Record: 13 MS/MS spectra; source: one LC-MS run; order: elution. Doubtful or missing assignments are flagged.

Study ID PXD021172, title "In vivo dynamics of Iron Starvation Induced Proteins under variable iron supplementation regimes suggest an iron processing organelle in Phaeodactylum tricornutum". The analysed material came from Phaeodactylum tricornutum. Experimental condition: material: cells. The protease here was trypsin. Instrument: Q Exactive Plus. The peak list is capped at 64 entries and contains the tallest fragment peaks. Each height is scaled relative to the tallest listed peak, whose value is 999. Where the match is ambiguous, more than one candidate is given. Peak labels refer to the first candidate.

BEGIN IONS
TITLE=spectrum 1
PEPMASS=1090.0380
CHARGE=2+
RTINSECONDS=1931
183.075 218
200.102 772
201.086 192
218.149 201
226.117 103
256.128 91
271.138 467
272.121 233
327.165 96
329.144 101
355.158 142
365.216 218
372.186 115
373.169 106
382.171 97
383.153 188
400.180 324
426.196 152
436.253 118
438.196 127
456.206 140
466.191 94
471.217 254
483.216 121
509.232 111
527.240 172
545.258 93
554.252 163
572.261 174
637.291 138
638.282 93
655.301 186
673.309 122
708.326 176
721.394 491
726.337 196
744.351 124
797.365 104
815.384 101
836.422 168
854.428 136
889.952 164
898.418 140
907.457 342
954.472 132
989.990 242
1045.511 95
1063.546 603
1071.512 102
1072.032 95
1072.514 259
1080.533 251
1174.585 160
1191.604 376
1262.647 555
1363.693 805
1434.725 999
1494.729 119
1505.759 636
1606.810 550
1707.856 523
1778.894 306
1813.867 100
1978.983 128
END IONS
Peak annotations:
m/z 218.149: y2 +AK
m/z 365.216: y3 +F
m/z 436.253: y4 +A
m/z 721.394: y6 +RE
m/z 836.422: y7 +D
m/z 907.457: y8 +A
m/z 1063.546: y10 +GV
m/z 1191.604: y11 +Q
m/z 1262.647: y12 +A
m/z 1363.693: y13 +T
m/z 1434.725: y14 +A
m/z 1505.759: y15 +A
m/z 1606.810: y16 +T
m/z 1707.856: y17 +T
m/z 854.428: y17^2
m/z 1778.894: y18 +A
m/z 889.952: y18^2
m/z 954.472: y19^2 +E
m/z 1978.983: y20 +A
m/z 989.990: y20^2
m/z 200.102: b2 +AQ
m/z 271.138: b3 +A
m/z 400.180: b4 +E
m/z 471.217: b5 +A
m/z 572.261: b6 +T
m/z 673.309: b7 +T
m/z 744.351: b8 +A
m/z 815.384: b9 +A
m/z 1813.867: b19
m/z 1174.585: y11-NH3
m/z 1045.511: y21-NH3^2
m/z 183.075: b2-NH3
m/z 382.171: b4-H2O
m/z 383.153: b4-NH3
m/z 554.252: b6-H2O
m/z 655.301: b7-H2O
m/z 726.337: b8-H2O
m/z 898.418: b10-H2O
m/z 372.186: a4
m/z 1080.533: p-H2O^2
m/z 201.086: AE internal
m/z 272.121: AEA internal
m/z 329.144: QAE internal
m/z 373.169: AEAT internal
Leading candidate: AQAEATTAATAQGVADREAFAK selected as M+1 (confidence 90%)

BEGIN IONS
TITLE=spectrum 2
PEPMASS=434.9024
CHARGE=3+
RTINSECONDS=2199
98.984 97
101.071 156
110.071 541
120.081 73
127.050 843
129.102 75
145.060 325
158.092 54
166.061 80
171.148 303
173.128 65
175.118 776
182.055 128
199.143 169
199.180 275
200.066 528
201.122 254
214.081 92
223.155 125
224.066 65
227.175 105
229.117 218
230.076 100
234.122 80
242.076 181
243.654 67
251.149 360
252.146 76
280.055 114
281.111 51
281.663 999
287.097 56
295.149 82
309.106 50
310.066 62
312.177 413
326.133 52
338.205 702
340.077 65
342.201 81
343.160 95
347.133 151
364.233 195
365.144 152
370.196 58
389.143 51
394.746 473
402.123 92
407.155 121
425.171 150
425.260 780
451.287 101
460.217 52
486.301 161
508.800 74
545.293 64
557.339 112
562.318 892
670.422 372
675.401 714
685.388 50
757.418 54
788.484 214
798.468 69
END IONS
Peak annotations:
m/z 175.118: y1 +R
m/z 312.177: y2 +H
m/z 425.260: y3 +L
m/z 562.318: y4 +H
m/z 281.663: y4^2
m/z 675.401: y5 +L
m/z 338.205: y5^2
m/z 788.484: y6 +I
m/z 394.746: y6^2
m/z 451.287: y7^2 +L
m/z 508.800: y8^2 +D
m/z 287.097: b2 +[+57.0215]-DN
m/z 402.123: b3 +D
m/z 158.092: y1-NH3
m/z 295.149: y2-NH3
m/z 545.293: y4-NH3
m/z 145.060: a1
m/z 199.180: LI-CO internal
m/z 201.122: DL-CO internal
m/z 223.155: LH-CO internal
m/z 227.175: LI internal
m/z 229.117: DL internal
m/z 230.076: ND internal
m/z 251.149: LH internal
m/z 342.201: DLI internal
m/z 343.160: NDL internal
m/z 364.233: ILH internal
m/z 110.071: immonium H
Leading candidate: [+57.0215]-DNDLILHLHR (confidence 70%); or anything else (confidence 30%)

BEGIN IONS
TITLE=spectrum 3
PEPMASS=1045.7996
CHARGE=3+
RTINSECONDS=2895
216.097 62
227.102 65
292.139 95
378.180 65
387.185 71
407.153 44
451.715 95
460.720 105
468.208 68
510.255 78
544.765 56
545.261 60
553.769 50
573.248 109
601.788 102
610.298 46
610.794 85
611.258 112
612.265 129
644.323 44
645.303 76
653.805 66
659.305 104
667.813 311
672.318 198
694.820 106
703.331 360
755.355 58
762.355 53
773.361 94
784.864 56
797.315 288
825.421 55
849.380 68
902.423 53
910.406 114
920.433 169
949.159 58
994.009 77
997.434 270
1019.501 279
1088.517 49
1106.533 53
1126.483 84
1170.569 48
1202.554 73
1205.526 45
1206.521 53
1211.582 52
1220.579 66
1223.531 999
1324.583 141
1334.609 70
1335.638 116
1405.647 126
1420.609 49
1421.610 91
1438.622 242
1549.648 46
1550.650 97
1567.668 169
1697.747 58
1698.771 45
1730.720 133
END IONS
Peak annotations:
m/z 611.258: y4
m/z 797.315: y6 +GE
m/z 910.406: y7 +L
m/z 997.434: y8 +S
m/z 1126.483: y9 +E
m/z 1223.531: y10 +P
m/z 612.265: y10^2
m/z 1324.583: y11 +T
m/z 1438.622: y12 +N
m/z 1567.668: y13 +E
m/z 1730.720: y14 +Y
m/z 292.139: b2 +[+57.0215]-HP
m/z 573.248: b5 +GSH
m/z 672.318: b6 +V
m/z 773.361: b7 +T
m/z 387.185: b7^2
m/z 920.433: b8 +F
m/z 460.720: b8^2
m/z 1019.501: b9 +V
m/z 510.255: b9^2
m/z 1106.533: b10 +S
m/z 553.769: b10^2
m/z 1220.579: b11 +N
m/z 610.794: b11^2
m/z 1334.609: b12 +N
m/z 667.813: b12^2
m/z 1405.647: b13 +A
m/z 703.331: b13^2
m/z 784.864: b14^2 +Y
m/z 1697.747: b15 +E
m/z 849.380: b15^2
m/z 1205.526: y10-H2O
m/z 1206.521: y10-NH3
m/z 1420.609: y12-H2O
m/z 1421.610: y12-NH3
m/z 1549.648: y13-H2O
m/z 1550.650: y13-NH3
m/z 755.355: b7-H2O
m/z 378.180: b7-H2O^2
m/z 902.423: b8-H2O
m/z 451.715: b8-H2O^2
m/z 1088.517: b10-H2O
m/z 544.765: b10-H2O^2
m/z 1202.554: b11-H2O
m/z 601.788: b11-H2O^2
m/z 659.305: b12-NH3^2
m/z 694.820: b13-NH3^2
m/z 644.323: a6
m/z 216.097: NT internal
m/z 227.102: PE internal
m/z 407.153: YEN internal
Leading candidate: [+57.0215]-HPGSHVTFVSNNAYENTPESLGEC[+57.0215]FER (confidence 50%); or H[+57.0215]PGSHVTFVSNNAYENTPESLGEC[+57.0215]FER (confidence 20%); or HPGSH[+57.0215]VTFVSNNAYENTPESLGEC[+57.0215]FER (confidence 5%); or anything else (confidence 25%)
These differ only in where the modification sits.

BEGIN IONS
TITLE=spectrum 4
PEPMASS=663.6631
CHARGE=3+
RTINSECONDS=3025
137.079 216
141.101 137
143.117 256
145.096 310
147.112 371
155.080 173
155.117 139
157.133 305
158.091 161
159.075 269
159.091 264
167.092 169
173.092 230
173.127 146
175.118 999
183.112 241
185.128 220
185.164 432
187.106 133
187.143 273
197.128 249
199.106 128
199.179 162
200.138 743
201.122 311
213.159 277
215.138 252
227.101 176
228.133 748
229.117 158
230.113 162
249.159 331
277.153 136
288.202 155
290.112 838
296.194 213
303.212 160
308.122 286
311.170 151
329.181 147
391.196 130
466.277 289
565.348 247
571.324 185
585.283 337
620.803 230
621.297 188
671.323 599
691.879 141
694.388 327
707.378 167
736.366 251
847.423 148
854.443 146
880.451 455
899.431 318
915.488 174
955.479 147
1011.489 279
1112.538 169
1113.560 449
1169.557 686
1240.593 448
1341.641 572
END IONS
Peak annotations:
m/z 175.118: y1 +R
m/z 303.212: y2 +K
m/z 466.277: y3 +Y
m/z 565.348: y4 +V
m/z 694.388: y5 +E
m/z 880.451: y6 +E[+57.0215]
m/z 1011.489: y7 +M
m/z 1112.538: y8 +T
m/z 1169.557: y9 +G
m/z 585.283: y9^2
m/z 1240.593: y10 +A
m/z 620.803: y10^2
m/z 1341.641: y11 +T
m/z 671.323: y11^2
m/z 308.122: b3 +GSY
m/z 158.091: y1-NH3
m/z 290.112: b3-H2O
m/z 145.096: TA-CO internal
m/z 155.080: TA-H2O internal
m/z 159.075: GT internal
m/z 173.092: TA internal
m/z 187.143: IT-CO internal
m/z 197.128: IT-H2O internal
m/z 200.138: LN-CO internal
m/z 201.122: EV-CO internal
m/z 215.138: IT internal
m/z 228.133: LN internal
m/z 229.117: EV internal
m/z 230.113: TAG internal
m/z 249.159: YL-CO internal
m/z 277.153: YL internal
m/z 311.170: NIT-H2O internal
m/z 329.181: NIT internal
m/z 391.196: YLN internal
Leading candidate: GSYLNITAGTME[+57.0215]EVYKR (confidence 70%); or anything else (confidence 30%)

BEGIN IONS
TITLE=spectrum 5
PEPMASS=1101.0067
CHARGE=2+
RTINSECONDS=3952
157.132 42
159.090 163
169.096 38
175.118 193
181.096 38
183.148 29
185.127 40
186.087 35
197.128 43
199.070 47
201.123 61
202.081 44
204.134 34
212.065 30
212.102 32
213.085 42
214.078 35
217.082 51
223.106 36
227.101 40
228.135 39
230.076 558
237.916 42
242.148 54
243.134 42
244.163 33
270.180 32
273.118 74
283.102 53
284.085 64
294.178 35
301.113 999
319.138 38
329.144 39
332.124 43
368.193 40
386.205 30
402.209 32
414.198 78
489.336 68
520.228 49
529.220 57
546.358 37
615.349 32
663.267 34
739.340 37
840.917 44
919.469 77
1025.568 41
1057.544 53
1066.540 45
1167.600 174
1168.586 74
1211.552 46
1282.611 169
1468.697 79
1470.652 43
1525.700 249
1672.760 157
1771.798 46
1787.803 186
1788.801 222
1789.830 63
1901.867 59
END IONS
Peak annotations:
m/z 489.336: y4
m/z 919.469: y7 +DEE[+57.0215]
m/z 1066.540: y8 +F
m/z 1167.600: y9 +T
m/z 1282.611: y10 +D
m/z 1468.697: y11 +W
m/z 1525.700: y12 +G
m/z 1672.760: y13 +F
m/z 1787.803: y14 +D
m/z 230.076: b2 +ND
m/z 301.113: b3 +A
m/z 414.198: b4 +I
m/z 529.220: b5 +D
m/z 212.065: b2-H2O
m/z 283.102: b3-H2O
m/z 284.085: b3-NH3
m/z 202.081: a2
m/z 273.118: a3
m/z 157.132: AI-CO internal
m/z 185.127: AI internal
m/z 199.070: DT-H2O internal
m/z 217.082: DT internal
m/z 159.090: immonium W
m/z 1788.801: y14+i
Leading candidate: NDAIDFGWDTFDEE[+57.0215]TKLK (confidence 25%); or NDAIDFGWDTFDE[+57.0215]ETKLK (confidence 25%); or NDAIDFGWDTFD[+57.0215]EETKLK (confidence 20%); or anything else (confidence 30%)
These differ only in where the modification sits.

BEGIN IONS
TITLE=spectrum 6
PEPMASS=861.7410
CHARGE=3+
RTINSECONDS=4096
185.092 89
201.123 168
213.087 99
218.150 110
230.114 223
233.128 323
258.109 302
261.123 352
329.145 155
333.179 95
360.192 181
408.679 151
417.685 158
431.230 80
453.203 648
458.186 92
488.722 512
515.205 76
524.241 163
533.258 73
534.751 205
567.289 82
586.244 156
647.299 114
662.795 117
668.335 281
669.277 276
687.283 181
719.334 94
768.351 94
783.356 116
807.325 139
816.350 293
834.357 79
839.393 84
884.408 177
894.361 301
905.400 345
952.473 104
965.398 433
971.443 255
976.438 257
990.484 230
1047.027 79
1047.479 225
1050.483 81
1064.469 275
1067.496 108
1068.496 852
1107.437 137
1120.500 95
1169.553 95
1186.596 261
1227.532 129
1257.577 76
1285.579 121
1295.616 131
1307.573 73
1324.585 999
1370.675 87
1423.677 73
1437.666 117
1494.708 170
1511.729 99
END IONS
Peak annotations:
m/z 218.150: y2 +AK
m/z 333.179: y3 +D
m/z 533.258: y5 +AE
m/z 647.299: y6 +N
m/z 807.325: y7 +C[+57.0215]
m/z 894.361: y8 +S
m/z 965.398: y9 +A
m/z 1064.469: y10 +V
m/z 1227.532: y11 +Y
m/z 1324.585: y12 +P
m/z 662.795: y12^2
m/z 1437.666: y13 +L
m/z 719.334: y13^2
m/z 258.109: b2 +[+57.0215]-AE
m/z 329.145: b3 +A
m/z 458.186: b4 +E
m/z 515.205: b5 +G
m/z 586.244: b6 +A
m/z 834.357: b8 +TF
m/z 905.400: b9 +A
m/z 976.438: b10 +A
m/z 1047.479: b11 +A
m/z 201.123: y2-NH3
m/z 1307.573: y12-NH3
m/z 990.484: y19-H2O^2
m/z 669.277: b7-H2O
m/z 816.350: b8-H2O
m/z 230.114: a2
m/z 233.128: PY-CO internal
m/z 261.123: PY internal
m/z 360.192: PYV internal
m/z 431.230: PYVA internal
Leading candidate: [+57.0215]-AEAEGATFAAAVLPYVASC[+57.0215]NAEDAK (confidence 45%); or AE[+57.0215]AEGATFAAAVLPYVASC[+57.0215]NAEDAK (confidence 30%); or anything else (confidence 25%)
These differ only in where the modification sits.

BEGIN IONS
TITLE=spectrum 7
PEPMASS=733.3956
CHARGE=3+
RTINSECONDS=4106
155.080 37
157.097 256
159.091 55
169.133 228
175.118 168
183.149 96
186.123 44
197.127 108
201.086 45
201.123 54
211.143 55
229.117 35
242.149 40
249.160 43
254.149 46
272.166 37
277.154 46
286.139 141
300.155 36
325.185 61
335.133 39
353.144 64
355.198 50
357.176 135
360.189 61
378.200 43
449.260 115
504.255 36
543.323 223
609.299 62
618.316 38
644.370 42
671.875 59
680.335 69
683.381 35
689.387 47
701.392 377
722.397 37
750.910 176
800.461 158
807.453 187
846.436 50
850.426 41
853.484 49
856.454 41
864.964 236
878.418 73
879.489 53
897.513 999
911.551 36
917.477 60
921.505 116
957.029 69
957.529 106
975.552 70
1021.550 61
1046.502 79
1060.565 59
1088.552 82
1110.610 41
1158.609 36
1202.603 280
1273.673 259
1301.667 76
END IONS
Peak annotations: -
Leading candidate: no peptide assigned

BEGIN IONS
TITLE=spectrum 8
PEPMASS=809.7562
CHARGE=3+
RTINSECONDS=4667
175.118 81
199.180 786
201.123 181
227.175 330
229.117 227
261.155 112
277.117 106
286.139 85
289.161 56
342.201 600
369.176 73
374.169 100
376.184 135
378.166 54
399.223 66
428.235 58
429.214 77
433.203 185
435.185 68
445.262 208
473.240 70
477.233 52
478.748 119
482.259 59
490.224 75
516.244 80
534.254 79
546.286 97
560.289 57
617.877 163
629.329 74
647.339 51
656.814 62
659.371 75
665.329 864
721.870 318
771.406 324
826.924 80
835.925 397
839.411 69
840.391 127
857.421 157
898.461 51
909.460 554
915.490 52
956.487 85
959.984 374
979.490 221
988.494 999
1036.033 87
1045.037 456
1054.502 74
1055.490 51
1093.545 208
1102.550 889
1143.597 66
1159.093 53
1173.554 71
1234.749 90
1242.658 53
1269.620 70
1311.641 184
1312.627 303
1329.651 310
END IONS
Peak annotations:
m/z 261.155: y2 +NK
m/z 376.184: y3 +D
m/z 433.203: y4 +G
m/z 546.286: y5 +L
m/z 659.371: y6 +L
m/z 915.490: y8 +QQ
m/z 1143.597: y10 +EV
m/z 1242.658: y11 +V
m/z 227.175: b2 +II
m/z 898.461: y8-NH3
m/z 1054.502: b9-H2O
m/z 1055.490: b9-NH3
m/z 199.180: a2
Leading candidate: IILDDNTE[+57.0215]TIVEVQQLLGDNK (confidence 10%); or IILDD[+57.0215]NTETIVEVQQLLGDNK (confidence 10%); or IILD[+57.0215]DNTETIVEVQQLLGDNK (confidence 10%); or anything else (confidence 70%)
These differ only in where the modification sits.

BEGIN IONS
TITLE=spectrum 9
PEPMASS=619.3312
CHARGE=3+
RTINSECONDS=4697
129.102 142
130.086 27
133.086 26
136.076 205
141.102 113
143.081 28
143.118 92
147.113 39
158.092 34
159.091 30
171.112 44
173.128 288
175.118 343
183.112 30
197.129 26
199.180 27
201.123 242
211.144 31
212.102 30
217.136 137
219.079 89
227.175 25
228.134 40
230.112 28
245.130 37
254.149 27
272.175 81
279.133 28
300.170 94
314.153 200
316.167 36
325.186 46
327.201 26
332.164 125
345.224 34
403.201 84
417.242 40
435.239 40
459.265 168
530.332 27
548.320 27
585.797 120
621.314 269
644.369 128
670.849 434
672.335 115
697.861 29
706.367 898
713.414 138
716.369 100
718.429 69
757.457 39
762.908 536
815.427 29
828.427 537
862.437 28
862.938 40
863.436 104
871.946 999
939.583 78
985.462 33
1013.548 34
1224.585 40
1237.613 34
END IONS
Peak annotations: -
Leading candidate: none found

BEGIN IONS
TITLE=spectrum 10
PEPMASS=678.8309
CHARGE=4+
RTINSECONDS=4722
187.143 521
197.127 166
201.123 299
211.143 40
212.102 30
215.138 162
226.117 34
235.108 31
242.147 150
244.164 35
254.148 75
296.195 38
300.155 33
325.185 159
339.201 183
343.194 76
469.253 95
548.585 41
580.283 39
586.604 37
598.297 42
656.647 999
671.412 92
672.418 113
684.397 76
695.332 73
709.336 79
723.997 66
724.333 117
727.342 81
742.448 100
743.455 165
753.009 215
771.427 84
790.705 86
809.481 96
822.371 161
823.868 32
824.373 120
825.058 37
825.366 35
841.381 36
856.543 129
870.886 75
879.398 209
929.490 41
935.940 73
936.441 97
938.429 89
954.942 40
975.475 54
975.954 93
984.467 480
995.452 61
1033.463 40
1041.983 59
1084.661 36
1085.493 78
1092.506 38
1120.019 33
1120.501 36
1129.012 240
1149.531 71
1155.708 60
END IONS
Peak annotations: -
Leading candidate: not identified

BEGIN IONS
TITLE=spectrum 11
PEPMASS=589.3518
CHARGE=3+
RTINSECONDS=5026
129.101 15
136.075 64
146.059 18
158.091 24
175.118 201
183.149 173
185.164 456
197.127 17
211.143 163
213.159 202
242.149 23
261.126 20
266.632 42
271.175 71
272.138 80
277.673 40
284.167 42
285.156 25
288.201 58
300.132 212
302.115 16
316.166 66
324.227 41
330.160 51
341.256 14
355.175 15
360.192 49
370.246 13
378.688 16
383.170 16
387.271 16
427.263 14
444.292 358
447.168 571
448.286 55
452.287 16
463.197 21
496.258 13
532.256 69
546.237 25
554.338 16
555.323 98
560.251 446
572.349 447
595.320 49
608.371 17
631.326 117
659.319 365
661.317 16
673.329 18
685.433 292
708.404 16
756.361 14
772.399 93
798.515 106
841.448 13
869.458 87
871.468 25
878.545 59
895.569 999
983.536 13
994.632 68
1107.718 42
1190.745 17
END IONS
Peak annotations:
m/z 175.118: y1 +R
m/z 288.201: y2 +L
m/z 387.271: y3 +V
m/z 444.292: y4 +G
m/z 572.349: y5 +Q
m/z 685.433: y6 +I
m/z 798.515: y7 +L
m/z 895.569: y8 +P
m/z 448.286: y8^2
m/z 994.632: y9 +V
m/z 1107.718: y10 +I
m/z 213.159: b2 +IV
m/z 659.319: b5 +PW[+15.9949]M[+15.9949]
m/z 772.399: b6 +I
m/z 871.468: b7 +V
m/z 158.091: y1-NH3
m/z 271.175: y2-NH3
m/z 370.246: y3-NH3
m/z 427.263: y4-NH3
m/z 555.323: y5-NH3
m/z 878.545: y8-NH3
m/z 595.320: b5-CH4SO
m/z 708.404: b6-CH4SO
m/z 185.164: a2
m/z 631.326: a5
m/z 183.149: PL-CO internal
m/z 197.127: VP internal
m/z 211.143: PL internal
m/z 242.149: IQ internal
m/z 261.126: M[+15.9949]I internal
m/z 272.138: PW[+15.9949]-CO internal
m/z 285.156: QGV internal
m/z 300.132: PW[+15.9949] internal
m/z 324.227: PLI internal
m/z 360.192: M[+15.9949]IV internal
m/z 447.168: PW[+15.9949]M[+15.9949] internal
m/z 452.287: PLIQ internal
m/z 463.197: W[+15.9949]M[+15.9949]I internal
m/z 546.237: VPW[+15.9949]M[+15.9949] internal
m/z 560.251: PW[+15.9949]M[+15.9949]I internal
m/z 608.371: PLIQGV internal
Leading candidate: IVPW[+15.9949]M[+15.9949]IVPLIQGVLR (confidence 60%); or IVP[+15.9949]WM[+15.9949]IVPLIQGVLR (confidence 15%); or anything else (confidence 25%)
These differ only in where the modification sits.

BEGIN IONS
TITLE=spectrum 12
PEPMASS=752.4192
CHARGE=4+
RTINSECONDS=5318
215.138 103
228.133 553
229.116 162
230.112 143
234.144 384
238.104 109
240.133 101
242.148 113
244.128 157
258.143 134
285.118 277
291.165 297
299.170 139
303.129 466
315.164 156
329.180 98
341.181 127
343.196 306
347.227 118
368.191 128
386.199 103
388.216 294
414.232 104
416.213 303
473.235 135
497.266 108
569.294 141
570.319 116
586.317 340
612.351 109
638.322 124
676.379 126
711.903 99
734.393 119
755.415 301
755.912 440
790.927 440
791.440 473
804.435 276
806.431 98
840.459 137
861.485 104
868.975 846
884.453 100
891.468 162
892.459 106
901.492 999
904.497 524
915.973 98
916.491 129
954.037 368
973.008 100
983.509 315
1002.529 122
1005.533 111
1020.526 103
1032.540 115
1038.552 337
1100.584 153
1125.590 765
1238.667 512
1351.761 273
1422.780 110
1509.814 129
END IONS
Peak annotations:
m/z 234.144: y2 +SK
m/z 347.227: y3 +L
m/z 804.435: y7
m/z 901.492: y8 +P
m/z 1038.552: y9 +H
m/z 1125.590: y10 +S
m/z 1238.667: y11 +I
m/z 1351.761: y12 +I
m/z 676.379: y12^2
m/z 1422.780: y13 +A
m/z 711.903: y13^2
m/z 1509.814: y14 +S
m/z 755.415: y14^2
m/z 790.927: y15^2 +A
m/z 840.459: y16^2 +V
m/z 868.975: y17^2 +G
m/z 904.497: y18^2 +A
m/z 954.037: y19^2 +V
m/z 303.129: b3 +STN
m/z 416.213: b4 +I
m/z 473.235: b5 +G
m/z 586.317: b6 +I
m/z 1100.584: b12
m/z 884.453: y8-NH3
m/z 1020.526: y9-H2O
m/z 285.118: b3-H2O
m/z 569.294: b6-NH3
m/z 983.509: b11-H2O
m/z 388.216: a4
m/z 215.138: TL internal
m/z 228.133: NI internal
m/z 230.112: ASA internal
m/z 240.133: GIS-H2O internal
m/z 244.128: SGV internal
m/z 258.143: GIS internal
m/z 299.170: AGVA internal
m/z 315.164: ASGV internal
m/z 329.180: TNI internal
m/z 343.196: SGVV internal
m/z 386.199: TNIG internal
m/z 755.912: y14^2+i
Leading candidate: STNIGISLASGVVAGVASAIISHPAD[+57.0215]TLLSK (confidence 70%); or anything else (confidence 30%)

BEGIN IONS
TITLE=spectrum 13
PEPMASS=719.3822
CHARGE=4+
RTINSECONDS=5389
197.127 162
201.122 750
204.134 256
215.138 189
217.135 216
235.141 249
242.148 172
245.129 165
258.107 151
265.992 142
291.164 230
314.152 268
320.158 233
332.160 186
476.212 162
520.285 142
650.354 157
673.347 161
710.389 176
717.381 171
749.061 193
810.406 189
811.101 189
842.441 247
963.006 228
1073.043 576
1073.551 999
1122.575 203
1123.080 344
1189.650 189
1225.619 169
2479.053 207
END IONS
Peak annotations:
m/z 204.134: y2 +GK
m/z 291.164: y3 +S
m/z 717.381: y14^2
m/z 963.006: y18^2
m/z 1073.043: y20^2 +GY
m/z 1122.575: y21^2 +V
m/z 201.122: b2 +IS
m/z 673.347: y13-NH3^2
m/z 320.158: a3
m/z 332.160: M[+15.9949]LA internal
m/z 1073.551: y20^2+i
m/z 1123.080: y21^2+i
Leading candidate: ISM[+15.9949]LAVVGYLVQEAGVRLPGTIDYSGK with a sodium ion in place of a proton (+21.982 Da); the site is not settled (confidence 40%); or anything else (confidence 60%)